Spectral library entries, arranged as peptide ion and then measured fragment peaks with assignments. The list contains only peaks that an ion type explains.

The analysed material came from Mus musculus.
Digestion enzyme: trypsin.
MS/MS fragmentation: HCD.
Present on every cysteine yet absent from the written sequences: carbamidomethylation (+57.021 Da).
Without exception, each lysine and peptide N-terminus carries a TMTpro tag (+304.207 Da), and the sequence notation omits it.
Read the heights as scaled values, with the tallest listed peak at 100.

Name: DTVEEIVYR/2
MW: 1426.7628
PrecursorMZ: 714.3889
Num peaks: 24
136.075 17 immonium Y
157.108 4 y1-H2O+
158.092 9 y1-NH3+
175.119 58 y1+
201.123 4 int(TV)
259.092 7 int(EE)
321.155 29 y2-NH3+
338.182 10 y2+
420.242 32 b1+
437.251 5 y3+
521.289 8 b2+
550.335 37 y4+
620.356 17 b3+
679.376 31 y5+
705.384 15 prec-H2O++
749.400 32 b4+
808.419 9 y6+
850.448 5 a5+
878.441 79 b5+
907.487 8 y7+
991.528 43 b6+
1008.534 100 y8+
1090.593 38 b7+
1253.646 12 b8+
Probability correct: 0.99

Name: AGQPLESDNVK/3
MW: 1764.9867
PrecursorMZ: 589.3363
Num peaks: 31
183.149 22 int(PL-CO)
203.066 2 int(SD)
211.144 13 int(PL)
305.214 4 intact tag
317.110 2 int(SDN)
340.187 12 int(PLE)
376.251 6 b1+
433.273 7 b2+
451.320 67 y1+
533.337 9 a3+
542.246 3 int(PLESD)
550.389 16 y2+
561.332 100 b3+
594.826 2 y8-NH3++
603.338 2 y8++
647.404 3 y3-NH3+
656.286 3 int(PLESDN)
664.431 13 y3+
743.473 3 a5+
754.441 2 b5-NH3+
762.431 3 y4-NH3+
771.468 14 b5+
779.458 5 y4+
849.462 7 y5-NH3+
866.490 14 y5+
900.511 11 b6+
977.520 3 y6-H2O+
978.507 7 y6-NH3+
995.532 8 y6+
1102.569 2 b8+
1216.604 3 b9+
Probability correct: 0.99